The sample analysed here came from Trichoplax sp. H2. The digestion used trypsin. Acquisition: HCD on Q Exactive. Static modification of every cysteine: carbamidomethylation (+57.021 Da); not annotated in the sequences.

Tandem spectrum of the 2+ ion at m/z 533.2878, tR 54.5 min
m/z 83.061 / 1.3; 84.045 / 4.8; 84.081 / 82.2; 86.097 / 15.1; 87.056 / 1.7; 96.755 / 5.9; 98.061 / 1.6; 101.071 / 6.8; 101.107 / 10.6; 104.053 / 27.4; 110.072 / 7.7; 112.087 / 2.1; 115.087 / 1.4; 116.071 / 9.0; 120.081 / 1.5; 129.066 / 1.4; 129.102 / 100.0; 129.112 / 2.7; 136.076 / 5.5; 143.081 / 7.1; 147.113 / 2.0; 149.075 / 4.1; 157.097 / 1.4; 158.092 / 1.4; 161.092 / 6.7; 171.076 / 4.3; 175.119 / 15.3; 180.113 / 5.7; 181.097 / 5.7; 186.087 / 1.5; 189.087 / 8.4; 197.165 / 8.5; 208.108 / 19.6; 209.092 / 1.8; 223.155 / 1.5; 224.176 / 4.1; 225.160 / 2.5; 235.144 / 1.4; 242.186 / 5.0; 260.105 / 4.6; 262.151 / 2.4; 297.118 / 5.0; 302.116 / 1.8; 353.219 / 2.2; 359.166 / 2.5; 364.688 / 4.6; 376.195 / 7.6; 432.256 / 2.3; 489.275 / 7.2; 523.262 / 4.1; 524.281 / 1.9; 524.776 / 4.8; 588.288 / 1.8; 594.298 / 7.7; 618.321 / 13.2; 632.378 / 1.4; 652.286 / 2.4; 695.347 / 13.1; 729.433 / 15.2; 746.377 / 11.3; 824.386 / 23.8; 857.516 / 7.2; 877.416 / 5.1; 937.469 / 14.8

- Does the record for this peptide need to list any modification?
  Nope.

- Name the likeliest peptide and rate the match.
  KLETAFNSR
Match confidence: 0.99

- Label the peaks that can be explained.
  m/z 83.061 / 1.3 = none; 84.045 / 4.8 = Imm-E-H2O; 84.081 / 82.2 = Imm-K-NH3; 86.097 / 15.1 = Imm-L/I; 87.056 / 1.7 = Imm-N; 96.755 / 5.9 = none; 98.061 / 1.6 = none; 101.071 / 6.8 = none; 101.107 / 10.6 = a(1); 104.053 / 27.4 = none; 110.072 / 7.7 = none; 112.087 / 2.1 = Imm-R-NH3; 115.087 / 1.4 = none; 116.071 / 9.0 = none; 120.081 / 1.5 = Imm-F; 129.066 / 1.4 = none; 129.102 / 100.0 = none; 129.112 / 2.7 = Imm-R; 136.076 / 5.5 = none; 143.081 / 7.1 = none; 147.113 / 2.0 = none; 149.075 / 4.1 = none; 157.097 / 1.4 = none; 158.092 / 1.4 = y(1)-NH3; 161.092 / 6.7 = none; 171.076 / 4.3 = none; 175.119 / 15.3 = y(1); 180.113 / 5.7 = none; 181.097 / 5.7 = none; 186.087 / 1.5 = none; 189.087 / 8.4 = none; 197.165 / 8.5 = none; 208.108 / 19.6 = none; 209.092 / 1.8 = none; 223.155 / 1.5 = none; 224.176 / 4.1 = b(2)-H2O; 225.160 / 2.5 = b(2)-NH3; 235.144 / 1.4 = none; 242.186 / 5.0 = b(2); 260.105 / 4.6 = none; 262.151 / 2.4 = y(2); 297.118 / 5.0 = none; 302.116 / 1.8 = none; 353.219 / 2.2 = b(3)-H2O; 359.166 / 2.5 = y(3)-NH3; 364.688 / 4.6 = none; 376.195 / 7.6 = y(3); 432.256 / 2.3 = none; 489.275 / 7.2 = none; 523.262 / 4.1 = y(4); 524.281 / 1.9 = p-H2O²⁺; 524.776 / 4.8 = p-NH3²⁺; 588.288 / 1.8 = none; 594.298 / 7.7 = y(5); 618.321 / 13.2 = none; 632.378 / 1.4 = none; 652.286 / 2.4 = none; 695.347 / 13.1 = y(6); 729.433 / 15.2 = none; 746.377 / 11.3 = none; 824.386 / 23.8 = y(7); 857.516 / 7.2 = none; 877.416 / 5.1 = none; 937.469 / 14.8 = y(8)
Further peaks fit a co-eluting peptide: STMQELNSR/2 at m/z 533.25, with b(2) (189.09) | y(4) (489.28) | y(5) (618.32) | y(6) (746.38) | y(7) (877.42)